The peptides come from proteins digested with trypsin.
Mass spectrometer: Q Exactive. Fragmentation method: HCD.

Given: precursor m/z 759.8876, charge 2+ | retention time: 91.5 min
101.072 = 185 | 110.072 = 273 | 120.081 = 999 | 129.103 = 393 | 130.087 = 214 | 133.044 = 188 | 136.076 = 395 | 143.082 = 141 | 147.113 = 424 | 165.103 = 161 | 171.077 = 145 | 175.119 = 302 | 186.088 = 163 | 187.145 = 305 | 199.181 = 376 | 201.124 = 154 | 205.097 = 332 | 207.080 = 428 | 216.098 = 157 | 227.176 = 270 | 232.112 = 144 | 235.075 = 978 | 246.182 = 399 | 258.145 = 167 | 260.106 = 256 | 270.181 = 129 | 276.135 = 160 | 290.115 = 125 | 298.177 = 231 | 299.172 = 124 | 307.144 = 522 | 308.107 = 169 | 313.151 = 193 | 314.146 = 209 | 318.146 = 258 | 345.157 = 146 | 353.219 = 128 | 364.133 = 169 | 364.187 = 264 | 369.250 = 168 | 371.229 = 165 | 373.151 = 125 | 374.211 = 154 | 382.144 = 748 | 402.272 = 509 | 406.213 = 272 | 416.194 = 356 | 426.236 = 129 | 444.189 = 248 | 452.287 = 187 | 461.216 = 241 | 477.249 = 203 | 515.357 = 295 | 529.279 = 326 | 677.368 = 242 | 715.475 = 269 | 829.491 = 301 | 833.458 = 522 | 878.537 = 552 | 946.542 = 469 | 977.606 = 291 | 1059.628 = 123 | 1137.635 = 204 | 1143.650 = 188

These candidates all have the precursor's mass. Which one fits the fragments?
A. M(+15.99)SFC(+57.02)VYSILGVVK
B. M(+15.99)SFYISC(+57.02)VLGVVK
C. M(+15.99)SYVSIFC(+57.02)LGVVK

A, peptide M(+15.99)SFC(+57.02)VYSILGVVK. Matched b and y fragment ions: 10 for A, 7 for B and 5 for C.

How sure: 0.99
Peak identities:
147.113  y1
246.182  y2
402.272  y4
515.357  y5
715.475  y7
878.537  y8
977.606  y9
1137.635  y10
235.075  b2
382.144  b3
129.103  y1-H2O
130.087  y1-NH3
677.368  y12-H2O(2+)
171.077  b2-CH4SO
318.146  b3-CH4SO
364.133  b3-H2O
207.080  a2
270.181  int(LGV)
364.187  int(YSI)
369.250  int(LGVV)
371.229  int(SILG)
120.081  Imm-F
133.044  Imm-C(cam)
136.076  Imm-Y